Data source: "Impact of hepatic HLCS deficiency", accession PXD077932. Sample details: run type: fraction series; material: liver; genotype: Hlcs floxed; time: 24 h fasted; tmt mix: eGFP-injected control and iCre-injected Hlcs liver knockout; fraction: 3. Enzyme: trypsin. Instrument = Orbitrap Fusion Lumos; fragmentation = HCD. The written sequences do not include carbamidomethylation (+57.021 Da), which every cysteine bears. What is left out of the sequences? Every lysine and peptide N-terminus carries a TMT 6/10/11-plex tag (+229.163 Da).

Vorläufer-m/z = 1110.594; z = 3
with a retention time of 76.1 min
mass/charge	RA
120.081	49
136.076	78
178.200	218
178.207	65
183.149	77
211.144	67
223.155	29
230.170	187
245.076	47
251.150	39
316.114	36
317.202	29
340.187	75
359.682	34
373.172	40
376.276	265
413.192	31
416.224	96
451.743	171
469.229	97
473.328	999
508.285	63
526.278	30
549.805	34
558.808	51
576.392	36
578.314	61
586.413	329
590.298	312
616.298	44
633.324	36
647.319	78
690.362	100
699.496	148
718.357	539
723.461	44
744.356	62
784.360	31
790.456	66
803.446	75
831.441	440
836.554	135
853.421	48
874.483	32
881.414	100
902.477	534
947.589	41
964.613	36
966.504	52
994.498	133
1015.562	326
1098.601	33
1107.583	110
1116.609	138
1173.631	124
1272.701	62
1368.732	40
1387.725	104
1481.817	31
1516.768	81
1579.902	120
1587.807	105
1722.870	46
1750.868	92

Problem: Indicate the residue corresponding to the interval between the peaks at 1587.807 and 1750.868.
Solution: The distance between the peaks is 163.061, which fits the residue mass of tyrosine (Y), 163.063.

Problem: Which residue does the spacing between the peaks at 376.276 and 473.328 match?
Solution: Subtraction gives 97.052, which matches the residue mass of proline (P) (97.053).

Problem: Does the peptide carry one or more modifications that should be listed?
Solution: None to report.

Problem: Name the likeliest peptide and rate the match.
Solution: SGTDGAIALTGVDEAYPLEEFQHLLPK (99%)

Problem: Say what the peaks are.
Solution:
- imm(F), 120.081
- imm(Y), 136.076
- internal-PL-CO, 183.149
- internal-PL, 211.144
- internal-HL-CO, 223.155
- tag ion, 230.170
- internal-DE, 245.076
- internal-HL, 251.150
- internal-DEA, 316.114
- b1, 317.202
- internal-PLE, 340.187
- internal-TGVD, 373.172
- y1, 376.276
- internal-FQH, 413.192
- internal-PLEE, 469.229
- y2, 473.328
- internal-FQHL, 526.278
- y3, 586.413
- b4, 590.298
- internal-PLEEF, 616.298
- b5, 647.319
- a6, 690.362
- y4, 699.496
- b6, 718.357
- internal-PLEEFQ, 744.356
- y11 2+, 790.456
- a7, 803.446
- b7, 831.441
- y5, 836.554
- a8, 874.483
- b8, 902.477
- y6-NH3, 947.589
- y6, 964.613
- b9, 1015.562
- b10-H2O, 1098.601
- y17 2+, 1107.583
- b10, 1116.609
- b11, 1173.631
- b12, 1272.701
- b13, 1387.725
- b14, 1516.768
- y11, 1579.902
- b15, 1587.807
- a16, 1722.870
- b16, 1750.868

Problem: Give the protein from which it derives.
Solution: Xaa-Pro aminopeptidase 3 (Xpnpep3, B7ZMP1), residues 168 to 194.

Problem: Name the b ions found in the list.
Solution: b1, b4, b5, b6, b7, b8, b9, b10, b11, b12, b13, b14, b15 and b16.